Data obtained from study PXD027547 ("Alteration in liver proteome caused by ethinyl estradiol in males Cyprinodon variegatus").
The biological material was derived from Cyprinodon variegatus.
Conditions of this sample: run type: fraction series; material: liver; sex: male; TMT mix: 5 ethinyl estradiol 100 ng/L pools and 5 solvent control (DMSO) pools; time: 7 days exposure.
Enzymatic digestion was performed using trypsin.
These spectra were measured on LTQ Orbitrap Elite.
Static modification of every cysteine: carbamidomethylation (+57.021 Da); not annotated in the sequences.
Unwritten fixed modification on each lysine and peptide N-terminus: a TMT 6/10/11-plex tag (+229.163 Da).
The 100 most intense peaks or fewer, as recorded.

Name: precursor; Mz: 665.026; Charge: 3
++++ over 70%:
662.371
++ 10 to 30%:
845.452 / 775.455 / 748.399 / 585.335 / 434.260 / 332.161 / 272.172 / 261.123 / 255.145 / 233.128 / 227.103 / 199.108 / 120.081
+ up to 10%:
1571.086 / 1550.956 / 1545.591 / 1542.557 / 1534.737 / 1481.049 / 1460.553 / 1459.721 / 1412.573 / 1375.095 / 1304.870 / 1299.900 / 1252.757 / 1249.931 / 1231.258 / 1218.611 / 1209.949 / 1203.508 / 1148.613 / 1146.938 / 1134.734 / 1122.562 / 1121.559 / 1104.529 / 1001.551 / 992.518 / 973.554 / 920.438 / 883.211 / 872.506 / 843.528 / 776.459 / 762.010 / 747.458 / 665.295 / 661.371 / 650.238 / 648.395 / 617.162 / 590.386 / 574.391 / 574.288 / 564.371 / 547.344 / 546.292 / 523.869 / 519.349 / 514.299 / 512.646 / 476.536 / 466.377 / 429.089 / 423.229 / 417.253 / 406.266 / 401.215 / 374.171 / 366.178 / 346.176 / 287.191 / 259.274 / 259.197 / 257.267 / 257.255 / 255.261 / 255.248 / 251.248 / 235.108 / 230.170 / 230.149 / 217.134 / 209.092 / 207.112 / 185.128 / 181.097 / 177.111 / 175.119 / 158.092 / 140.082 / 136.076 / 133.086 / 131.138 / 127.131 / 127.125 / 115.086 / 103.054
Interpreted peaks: 175.119 -> y1 +R | 272.172 -> y2 +P | 401.215 -> y3 +E | 514.299 -> y4 +L | 585.335 -> y5 +A | 748.399 -> y6 +Y | 845.452 -> y7 +P | 423.229 -> y7^2 | 992.518 -> y8 +F | 1121.559 -> y9 +E | 1218.611 -> y10 +P | 287.191 -> b1 +G | 434.260 -> b2 +F | 547.344 -> b3 +I | 662.371 -> b4 +D | 775.455 -> b5 +L | 872.506 -> b6 +P | 1001.551 -> b7 +E | 1148.613 -> b8 +F | 158.092 -> y1-17 | 255.145 -> y2-17 | 1104.529 -> y9-17 | 259.197 -> a1 | 406.266 -> a2 | 519.349 -> a3 | 747.458 -> a5 | 973.554 -> a7 | 185.128 -> int AL | 199.108 -> int PE-28 | 207.112 -> int YA-28 | 209.092 -> int PE-18 | 227.103 -> int PE | 233.128 -> int PY-28 | 235.108 -> int YA | 261.123 -> int PY | 332.161 -> int PYA | 374.171 -> int PEF | 574.288 -> int PYALE | 120.081 -> F immonium | 136.076 -> Y immonium | 230.170 -> tag ion | 127.125 -> tag reporter | 127.131 -> tag reporter | 131.138 -> tag reporter | 776.459 -> b5 iso1 | 1122.562 -> y9 iso1
Suggested sequence: GFIDLPEFPYALEPR, 0.99
Modified residues: only the fixed ones | Formula: C93[13C]4H142N19[15N]O25 | Theoretical neutral mass: 1992.0560 Da | Matched intensity: 85% | Order not shown by the fragments: none